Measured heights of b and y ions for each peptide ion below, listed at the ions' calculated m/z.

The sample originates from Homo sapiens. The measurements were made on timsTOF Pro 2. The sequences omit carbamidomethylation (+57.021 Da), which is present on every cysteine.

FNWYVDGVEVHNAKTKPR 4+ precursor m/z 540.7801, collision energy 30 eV
262.119 <52> b2
272.172 <42> y2
315.208 <71> y5²⁺
400.267 <32> y3
448.198 <65> b3
476.278 <78> y8²⁺
501.314 <32> y4
525.812 <45> y9²⁺
590.333 <62> y10²⁺
611.261 <32> b4
629.409 <49> y5
668.378 <69> y12²⁺
700.446 <36> y6
710.330 <15> b5
725.892 <100> y13²⁺
766.352 <36> b13²⁺
775.426 <80> y14²⁺
814.489 <80> y7
856.958 <46> y15²⁺
882.378 <38> b7
951.548 <35> y8
1050.617 <20> y9
1179.659 <65> y10
1278.728 <34> y11

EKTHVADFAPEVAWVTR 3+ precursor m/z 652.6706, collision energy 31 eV
479.261 <61> y8²⁺
496.251 <35> b4
500.248 <100> b9²⁺
548.775 <43> b10²⁺
561.314 <10> y4
595.320 <36> b5
632.352 <37> y5
662.830 <38> b12²⁺
666.357 <27> b6
698.349 <44> b13²⁺
731.420 <30> y6
860.462 <31> y7
928.452 <24> b8
957.515 <15> y8
999.489 <28> b9
1028.552 <22> y9
1290.648 <29> y11

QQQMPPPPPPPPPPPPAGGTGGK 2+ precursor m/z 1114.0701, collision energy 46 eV
476.246 <70> y6
516.224 <11> b4
741.389 <37> y9
1001.487 <38> b9
1032.547 <100> y12
1226.653 <48> y14

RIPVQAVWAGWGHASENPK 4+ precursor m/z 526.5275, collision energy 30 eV
244.166 <31> y2
270.192 <48> b2
287.645 <15> y5²⁺
297.690 <46> b5²⁺
333.208 <48> b6²⁺
358.208 <47> y3
382.742 <39> b7²⁺
391.693 <50> y7²⁺
420.204 <44> y8²⁺
466.314 <100> b4
475.782 <36> b8²⁺
487.251 <32> y4
513.244 <50> y9²⁺
541.754 <90> y10²⁺
574.283 <39> y5
577.273 <62> y11²⁺
594.372 <22> b5
645.320 <37> y6
665.409 <94> b6
670.313 <79> y12²⁺
755.365 <29> y14²⁺
764.478 <19> b7
782.379 <22> y7
819.395 <49> y15²⁺
839.401 <54> y8
950.557 <20> b8
1025.480 <27> y9
1082.501 <22> y10
1153.538 <18> y11
1339.618 <16> y12

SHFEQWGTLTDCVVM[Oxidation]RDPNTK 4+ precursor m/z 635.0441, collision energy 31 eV
225.098 <60> b2
372.167 <55> b3
459.256 <85> y4
501.209 <68> b4
538.282 <74> y9²⁺
543.754 <70> b9²⁺
618.297 <84> y10²⁺
629.268 <50> b5
675.811 <100> y11²⁺
726.334 <64> y12²⁺
730.384 <70> y6
731.806 <40> b12²⁺
782.877 <17> y13²⁺
815.347 <44> b6
833.400 <53> y14²⁺
861.911 <37> y15²⁺
872.369 <34> b7
954.951 <74> y16²⁺
973.416 <43> b8
976.488 <37> y8
1075.556 <27> y9

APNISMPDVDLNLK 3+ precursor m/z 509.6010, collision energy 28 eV
260.197 <65> y2
396.224 <50> b4
457.253 <47> y8²⁺
483.256 <63> b5
487.324 <49> y4
602.351 <49> y5
614.297 <40> b6
701.419 <50> y6
816.446 <47> y7
826.376 <100> b8
1040.472 <55> b10

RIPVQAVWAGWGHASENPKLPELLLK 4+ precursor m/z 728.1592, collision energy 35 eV
297.690 <70> b5²⁺
356.734 <42> y6²⁺
466.314 <91> b4
475.782 <59> b8²⁺
511.301 <82> b9²⁺
582.871 <97> y10²⁺
594.372 <49> b5
661.362 <78> b12²⁺
665.409 <53> b6
690.909 <55> y12²⁺
712.460 <41> y6
764.478 <100> b7
808.926 <55> b15²⁺
825.544 <58> y7
873.447 <59> b16²⁺
916.507 <57> y16²⁺
930.469 <58> b17²⁺
945.018 <69> y17²⁺
1043.042 <88> b19²⁺
1073.576 <54> y19²⁺
1078.616 <51> b10

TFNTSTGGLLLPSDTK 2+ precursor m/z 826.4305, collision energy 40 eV
249.123 <10> b2
363.166 <12> b3
450.219 <27> y4
464.214 <27> b4
547.272 <100> y5
551.246 <15> b5
652.294 <7> b6
660.356 <20> y6
709.315 <14> b7
766.337 <13> b8
773.440 <13> y7
879.421 <13> b9
886.524 <16> y8
943.546 <8> y9
992.505 <30> b10
1000.567 <9> y10
1101.615 <17> y11
1105.589 <10> b11
1188.647 <12> y12
1289.674 <1> b13
1289.695 <10> y13

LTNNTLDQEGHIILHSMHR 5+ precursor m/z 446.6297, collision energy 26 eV
334.158 <100> y5²⁺
530.250 <68> y4
544.273 <74> b5
600.825 <83> y10²⁺
665.346 <85> y11²⁺
667.309 <77> y5
780.393 <69> y6
786.889 <57> y13²⁺
893.477 <41> y7

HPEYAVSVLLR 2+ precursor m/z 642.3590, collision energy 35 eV
235.119 <52> b2
364.162 <32> b3
401.287 <44> y3
500.355 <85> y4
527.225 <46> b4
587.388 <32> y5
598.262 <43> b5
686.456 <48> y6
697.330 <33> b6
757.493 <35> y7
883.431 <35> b8
920.556 <100> y8
996.515 <24> b9
1049.599 <43> y9
1146.652 <31> y10